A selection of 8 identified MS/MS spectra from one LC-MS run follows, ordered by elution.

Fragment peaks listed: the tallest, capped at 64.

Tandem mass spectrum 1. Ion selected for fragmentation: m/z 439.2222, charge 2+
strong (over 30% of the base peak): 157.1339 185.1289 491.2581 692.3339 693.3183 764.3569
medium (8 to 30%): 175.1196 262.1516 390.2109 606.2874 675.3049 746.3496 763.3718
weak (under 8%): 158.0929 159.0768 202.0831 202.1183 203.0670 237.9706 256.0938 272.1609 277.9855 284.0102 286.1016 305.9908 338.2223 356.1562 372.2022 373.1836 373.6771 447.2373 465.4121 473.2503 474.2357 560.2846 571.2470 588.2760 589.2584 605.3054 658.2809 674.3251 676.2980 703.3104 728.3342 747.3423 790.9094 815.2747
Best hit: IASN[+0.9840]TQSR
ID confidence: 0.99
Elemental formula: C34H60N12O15; Precursor mass error: -0.3 ppm; Explained intensity: 86%; Backbone bonds with an ion: 7 of 7; Source protein: Chitinase-3-like protein 1 (CHI3L1, P36222); Organism: Homo sapiens; Precursor neutral mass: 876.430 Da
Ions assigned: 157.1339 -> a2, 158.0929 -> y1-NH3, 159.0768 -> internal AS, 175.1196 -> y1, 185.1289 -> b2, 203.0670 -> internal SN[+0.9840], 262.1516 -> y2, 272.1609 -> b3, 372.2022 -> y3-H2O, 373.1836 -> y3-NH3, 373.6771 -> y7-H2O++, 390.2109 -> y3, 473.2503 -> y4-H2O, 474.2357 -> y4-NH3, 491.2581 -> y4, 588.2760 -> y5-H2O, 589.2584 -> y5-NH3, 606.2874 -> y5, 675.3049 -> y6-H2O, 676.2980 -> y6-NH3, 693.3183 -> y6, 746.3496 -> y7-H2O, 764.3569 -> y7

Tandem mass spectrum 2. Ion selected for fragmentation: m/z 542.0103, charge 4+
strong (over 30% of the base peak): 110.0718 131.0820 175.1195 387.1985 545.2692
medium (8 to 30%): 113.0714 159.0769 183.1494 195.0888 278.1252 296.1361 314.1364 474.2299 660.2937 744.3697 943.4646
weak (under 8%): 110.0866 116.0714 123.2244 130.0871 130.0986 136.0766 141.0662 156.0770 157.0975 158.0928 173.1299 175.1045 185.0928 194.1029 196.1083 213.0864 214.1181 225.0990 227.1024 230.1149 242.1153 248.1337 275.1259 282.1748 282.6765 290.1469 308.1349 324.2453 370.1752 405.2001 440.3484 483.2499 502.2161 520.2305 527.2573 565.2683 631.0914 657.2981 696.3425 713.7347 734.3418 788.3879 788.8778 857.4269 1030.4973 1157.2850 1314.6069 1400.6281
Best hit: GTTGHHSPLFRGQEDASPDR
ID confidence: 0.90
Elemental formula: C90H137N31O32; Precursor mass error: +3.5 ppm; Explained intensity: 66%; Backbone bonds with an ion: 9 of 19; Source protein: Chitinase-3-like protein 1 (CHI3L1, P36222); Organism: Homo sapiens; Precursor neutral mass: 2164.012 Da
Ions assigned: 110.0718 -> imm. H, 131.0820 -> a2, 141.0662 -> b2-H2O, 157.0975 -> internal SP-CO, 158.0928 -> y1-NH3, 159.0769 -> b2, 175.1195 -> y1, 185.0928 -> internal SP, 194.1029 -> y3++, 195.0888 -> internal GH, 213.0864 -> internal PD, 225.0990 -> internal HS, 242.1153 -> b3-H2O, 275.1259 -> internal HH, 290.1469 -> y2, 296.1361 -> b6++, 370.1752 -> y3-NH3, 387.1985 -> y3, 474.2299 -> y4, 527.2573 -> y5-H2O, 545.2692 -> y5, 660.2937 -> y6, 744.3697 -> y13++

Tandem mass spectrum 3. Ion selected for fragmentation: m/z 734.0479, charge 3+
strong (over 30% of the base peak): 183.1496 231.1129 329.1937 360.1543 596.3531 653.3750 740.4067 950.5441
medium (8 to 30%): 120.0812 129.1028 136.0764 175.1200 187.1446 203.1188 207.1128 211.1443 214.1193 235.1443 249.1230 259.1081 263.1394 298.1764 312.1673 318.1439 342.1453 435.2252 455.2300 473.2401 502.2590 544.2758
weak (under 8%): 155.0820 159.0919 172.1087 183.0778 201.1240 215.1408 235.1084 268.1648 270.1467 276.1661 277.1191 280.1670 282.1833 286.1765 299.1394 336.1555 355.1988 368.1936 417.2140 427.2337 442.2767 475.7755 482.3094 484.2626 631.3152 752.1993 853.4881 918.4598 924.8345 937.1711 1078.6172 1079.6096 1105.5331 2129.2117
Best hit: [+42.0106]-SFTLASSETGVGAPISGPGIPGR
ID confidence: 0.90
Elemental formula: C96H154N26O33; Precursor mass error: +2.1 ppm; Explained intensity: 67%; Backbone bonds with an ion: 9 of 22; Source protein: Chitinase-3-like protein 1 (CHI3L1, P36222); Organism: Homo sapiens; Precursor neutral mass: 2199.122 Da
Ions assigned: 120.0812 -> imm. F, 155.0820 -> internal GP, 175.1200 -> y1, 183.1496 -> internal PI-CO, 187.1446 -> internal TL-CO, 201.1240 -> internal IS, 211.1443 -> internal PI, 214.1193 -> internal GVG, 215.1408 -> internal TL, 249.1230 -> a2, 259.1081 -> b2-H2O, 268.1648 -> internal PGI, 277.1191 -> b2, 280.1670 -> internal PIS-H2O, 282.1833 -> internal API, 286.1765 -> internal TLA, 298.1764 -> internal PIS, 312.1673 -> y3-NH3, 329.1937 -> y3, 355.1988 -> internal PISG, 360.1543 -> b3-H2O, 442.2767 -> y4, 473.2401 -> b4-H2O, 475.7755 -> y10++, 544.2758 -> b5-H2O, 596.3531 -> y6, 631.3152 -> b6-H2O, 653.3750 -> y7, 740.4067 -> y8, 853.4881 -> y9, 950.5441 -> y10

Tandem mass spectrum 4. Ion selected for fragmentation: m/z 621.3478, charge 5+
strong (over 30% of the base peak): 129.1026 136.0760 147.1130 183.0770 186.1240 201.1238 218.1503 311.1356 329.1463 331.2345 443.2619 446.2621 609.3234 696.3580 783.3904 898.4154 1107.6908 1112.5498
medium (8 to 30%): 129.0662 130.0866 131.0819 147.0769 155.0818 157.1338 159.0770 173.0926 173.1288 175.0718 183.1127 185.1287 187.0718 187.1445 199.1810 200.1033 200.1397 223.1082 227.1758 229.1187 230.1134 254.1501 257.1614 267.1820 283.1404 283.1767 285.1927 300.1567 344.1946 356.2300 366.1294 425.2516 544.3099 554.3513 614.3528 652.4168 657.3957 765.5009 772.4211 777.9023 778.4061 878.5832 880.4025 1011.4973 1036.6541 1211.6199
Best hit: EAQPGKKQLLLSAALSAGKVTIDSSYDIAK
ID confidence: 0.90
Elemental formula: C137H232N36O45; Precursor mass error: +1.7 ppm; Explained intensity: 79%; Backbone bonds with an ion: 13 of 29; Source protein: Chitinase-3-like protein 1 (CHI3L1, P36222); Organism: Homo sapiens; Precursor neutral mass: 3101.703 Da
Ions assigned: 129.0662 -> internal AG, 129.1026 -> y1-H2O, 130.0866 -> y1-NH3, 131.0819 -> internal SA-CO, 136.0760 -> imm. Y, 147.0769 -> internal SS-CO, 147.1130 -> y1, 155.0818 -> internal PG, 157.1338 -> internal AL-CO, 159.0770 -> internal SA, 173.0926 -> a2, 175.0718 -> internal SS, 183.0770 -> b2-H2O, 185.1287 -> internal AL, 186.1240 -> internal GK, 199.1810 -> internal LL-CO, 200.1033 -> internal AQ, 200.1397 -> y2-H2O, 201.1238 -> y2-NH3, 218.1503 -> y2, 227.1758 -> internal LL, 229.1187 -> internal ID, 230.1134 -> internal SAA, 257.1614 -> internal KQ, 283.1404 -> internal QPG, 283.1767 -> internal PGK, 285.1927 -> internal GKV, 300.1567 -> internal DIA, 311.1356 -> b3-H2O, 329.1463 -> b3, 331.2345 -> y3, 344.1946 -> internal SAGK, 356.2300 -> internal AGKV, 366.1294 -> internal SYD, 446.2621 -> y4, 609.3234 -> y5, 652.4168 -> internal PGKKQL, 696.3580 -> y6, 777.9023 -> y15++, 778.4061 -> y15++ iso1, 783.3904 -> y7, 880.4025 -> y8-H2O, 898.4154 -> y8, 1011.4973 -> y9, 1112.5498 -> y10, 1211.6199 -> y11

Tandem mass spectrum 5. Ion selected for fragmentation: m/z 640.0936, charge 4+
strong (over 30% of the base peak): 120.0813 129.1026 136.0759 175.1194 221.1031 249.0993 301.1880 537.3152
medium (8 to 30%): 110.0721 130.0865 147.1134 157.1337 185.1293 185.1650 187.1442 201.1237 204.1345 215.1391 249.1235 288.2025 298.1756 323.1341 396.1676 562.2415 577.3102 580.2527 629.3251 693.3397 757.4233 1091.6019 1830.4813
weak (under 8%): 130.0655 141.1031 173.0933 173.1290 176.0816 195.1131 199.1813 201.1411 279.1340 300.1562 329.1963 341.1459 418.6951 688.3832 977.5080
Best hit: [-17.0265]-QHFTTLIKEMKAEFIKEAQPGK
ID confidence: 0.90
Elemental formula: C117H185N29O33S; Precursor mass error: +1.7 ppm; Explained intensity: 61%; Backbone bonds with an ion: 7 of 21; Source protein: Chitinase-3-like protein 1 (CHI3L1, P36222); Organism: Homo sapiens; Precursor neutral mass: 2556.345 Da
Ions assigned: 110.0721 -> imm. H, 120.0813 -> imm. F, 129.1026 -> y1-H2O, 130.0865 -> y1-NH3, 147.1134 -> y1, 187.1442 -> internal TL-CO, 204.1345 -> y2, 215.1391 -> internal TL, 221.1031 -> a2, 249.0993 -> b2, 249.1235 -> internal FT, 301.1880 -> y3, 396.1676 -> b3, 580.2527 -> b5-H2O, 629.3251 -> y6, 693.3397 -> b6-H2O, 757.4233 -> y7

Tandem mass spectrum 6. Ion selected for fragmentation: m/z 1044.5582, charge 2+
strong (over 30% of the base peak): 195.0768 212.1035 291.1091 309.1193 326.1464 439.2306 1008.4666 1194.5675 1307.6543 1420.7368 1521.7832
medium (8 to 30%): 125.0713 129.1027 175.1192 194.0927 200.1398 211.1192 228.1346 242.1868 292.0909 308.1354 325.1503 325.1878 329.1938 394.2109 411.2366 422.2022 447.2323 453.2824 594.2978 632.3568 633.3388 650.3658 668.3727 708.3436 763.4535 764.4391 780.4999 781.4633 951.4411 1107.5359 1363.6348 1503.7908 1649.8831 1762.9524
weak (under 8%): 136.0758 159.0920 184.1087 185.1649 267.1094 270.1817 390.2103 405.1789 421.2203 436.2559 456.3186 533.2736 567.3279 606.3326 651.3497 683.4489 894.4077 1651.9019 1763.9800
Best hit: NPNLKTLLSVGGWNFGSQR
ID confidence: 0.99
Elemental formula: C93H146N28O27; Precursor mass error: +5.1 ppm; Explained intensity: 80%; Backbone bonds with an ion: 15 of 18; Source protein: Chitinase-3-like protein 1 (CHI3L1, P36222); Organism: Homo sapiens; Precursor neutral mass: 2087.102 Da
Ions assigned: 159.0920 -> imm. W, 175.1192 -> y1, 184.1087 -> a2, 194.0927 -> b2-H2O, 195.0768 -> b2-NH3, 200.1398 -> internal NL-CO, 212.1035 -> b2, 228.1346 -> internal NL, 242.1868 -> internal LK, 308.1354 -> b3-H2O, 309.1193 -> b3-NH3, 325.1878 -> internal PNL, 326.1464 -> b3, 390.2103 -> y3, 411.2366 -> a4, 421.2203 -> b4-H2O, 422.2022 -> b4-NH3, 439.2306 -> b4, 447.2323 -> y4, 453.2824 -> internal PNLK, 456.3186 -> internal LKTL, 567.3279 -> b5, 594.2978 -> y5, 650.3658 -> b6-H2O, 651.3497 -> b6-NH3, 668.3727 -> b6, 708.3436 -> y6, 763.4535 -> b7-H2O, 764.4391 -> b7-NH3, 781.4633 -> b7, 951.4411 -> y8, 1008.4666 -> y9, 1107.5359 -> y10, 1194.5675 -> y11, 1307.6543 -> y12, 1420.7368 -> y13, 1521.7832 -> y14, 1649.8831 -> y15, 1762.9524 -> y16

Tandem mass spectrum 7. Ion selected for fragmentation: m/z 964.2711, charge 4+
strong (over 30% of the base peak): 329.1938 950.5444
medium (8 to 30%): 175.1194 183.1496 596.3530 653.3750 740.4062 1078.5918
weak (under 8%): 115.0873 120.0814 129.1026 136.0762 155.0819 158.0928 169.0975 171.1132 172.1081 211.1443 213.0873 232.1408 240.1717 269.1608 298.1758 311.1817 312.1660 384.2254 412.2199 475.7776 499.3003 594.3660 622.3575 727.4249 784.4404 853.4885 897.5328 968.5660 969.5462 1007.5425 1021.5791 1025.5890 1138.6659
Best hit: LGAPASKLVMGIPTFGRSFTLASSETGVGAPISGPGIPGR
ID confidence: 0.90
Elemental formula: C172H281N47O51S; Precursor mass error: -0.2 ppm; Explained intensity: 84%; Backbone bonds with an ion: 14 of 39; Source protein: Chitinase-3-like protein 1 (CHI3L1, P36222); Organism: Homo sapiens; Precursor neutral mass: 3853.055 Da
Ions assigned: 120.0814 -> imm. F, 155.0819 -> internal GP, 158.0928 -> y1-NH3, 169.0975 -> internal AP, 171.1132 -> b2, 175.1194 -> y1, 183.1496 -> internal IP-CO, 211.1443 -> internal IP, 232.1408 -> y2, 298.1758 -> internal PIS, 311.1817 -> y3-H2O, 312.1660 -> y3-NH3, 329.1938 -> y3, 384.2254 -> internal PASK, 475.7776 -> y10++, 499.3003 -> y5, 596.3530 -> y6, 653.3750 -> y7, 740.4062 -> y8, 853.4885 -> y9, 950.5444 -> y10, 968.5660 -> b10, 1021.5791 -> y11, 1025.5890 -> b11, 1138.6659 -> b12

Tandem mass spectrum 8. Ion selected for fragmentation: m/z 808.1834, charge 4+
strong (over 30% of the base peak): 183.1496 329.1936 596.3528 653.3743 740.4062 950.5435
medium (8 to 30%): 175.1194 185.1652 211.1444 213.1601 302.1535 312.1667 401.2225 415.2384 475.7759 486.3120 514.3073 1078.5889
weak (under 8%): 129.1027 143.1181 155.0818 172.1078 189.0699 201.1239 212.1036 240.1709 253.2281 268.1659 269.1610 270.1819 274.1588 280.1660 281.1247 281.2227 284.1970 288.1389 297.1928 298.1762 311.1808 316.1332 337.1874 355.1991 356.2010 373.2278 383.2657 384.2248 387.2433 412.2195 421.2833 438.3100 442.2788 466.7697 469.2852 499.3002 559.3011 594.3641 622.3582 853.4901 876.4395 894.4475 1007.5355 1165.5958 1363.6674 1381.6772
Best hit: LVMGIPTFGRSFTLASSETGVGAPISGPGIPGR
ID confidence: 0.90
Elemental formula: C144H233N39O43S; Precursor mass error: +2.5 ppm; Explained intensity: 81%; Backbone bonds with an ion: 12 of 32; Source protein: Chitinase-3-like protein 1 (CHI3L1, P36222); Organism: Homo sapiens; Precursor neutral mass: 3228.704 Da
Ions assigned: 155.0818 -> internal GP, 175.1194 -> y1, 183.1496 -> internal IP-CO, 185.1652 -> a2, 189.0699 -> internal MG, 201.1239 -> internal IS, 211.1444 -> internal IP, 212.1036 -> internal GPG, 213.1601 -> b2, 268.1659 -> internal GIP, 280.1660 -> internal PIS-H2O, 288.1389 -> internal VMG, 298.1762 -> internal PIS, 302.1535 -> internal MGI, 311.1808 -> y3-H2O, 312.1667 -> y3-NH3, 329.1936 -> y3, 355.1991 -> internal PISG, 373.2278 -> a4, 401.2225 -> b4, 442.2788 -> y4, 466.7697 -> y10-H2O++, 475.7759 -> y10++, 486.3120 -> a5, 499.3002 -> y5, 514.3073 -> b5, 559.3011 -> internal PTFGR, 596.3528 -> y6, 653.3743 -> y7, 740.4062 -> y8, 853.4901 -> y9, 950.5435 -> y10

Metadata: Sample from Homo sapiens. Proteins were cut into peptides with trypsin. Precursor fragmentation: HCD.